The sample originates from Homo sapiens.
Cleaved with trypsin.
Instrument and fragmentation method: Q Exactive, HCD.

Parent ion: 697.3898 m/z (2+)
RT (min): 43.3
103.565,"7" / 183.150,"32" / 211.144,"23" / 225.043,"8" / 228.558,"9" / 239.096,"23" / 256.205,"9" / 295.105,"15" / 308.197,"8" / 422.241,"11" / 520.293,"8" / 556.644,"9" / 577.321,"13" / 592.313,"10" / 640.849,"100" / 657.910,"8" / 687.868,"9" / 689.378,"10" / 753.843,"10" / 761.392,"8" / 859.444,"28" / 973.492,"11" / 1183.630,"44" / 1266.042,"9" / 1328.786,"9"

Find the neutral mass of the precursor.
(m/z − 1.00728) × 2 = 1392.765 Da.

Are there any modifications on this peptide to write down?
Yes, specifically a heavy SILAC label on K14.

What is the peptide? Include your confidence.
* IPPLNPGQGPGPNK(+8.01), probability 99%

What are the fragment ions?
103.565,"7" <?> / 183.150,"32" <a2> / 211.144,"23" <b2> / 225.043,"8" <?> / 228.558,"9" <?> / 239.096,"23" <?> / 256.205,"9" <?> / 295.105,"15" <?> / 308.197,"8" <b3> / 422.241,"11" <PPLN internal> / 520.293,"8" <y5> / 556.644,"9" <?> / 577.321,"13" <y6> / 592.313,"10" <y12^2> / 640.849,"100" <y13^2> / 657.910,"8" <?> / 687.868,"9" <?> / 689.378,"10" <?> / 753.843,"10" <?> / 761.392,"8" <?> / 859.444,"28" <y9> / 973.492,"11" <y10> / 1183.630,"44" <y12> / 1266.042,"9" <?> / 1328.786,"9" <?>

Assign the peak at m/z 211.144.
Assignment for m/z 211.144: b2, i.e. the first 2 residues (IP), charge 1+.

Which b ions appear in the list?
b2 and b3.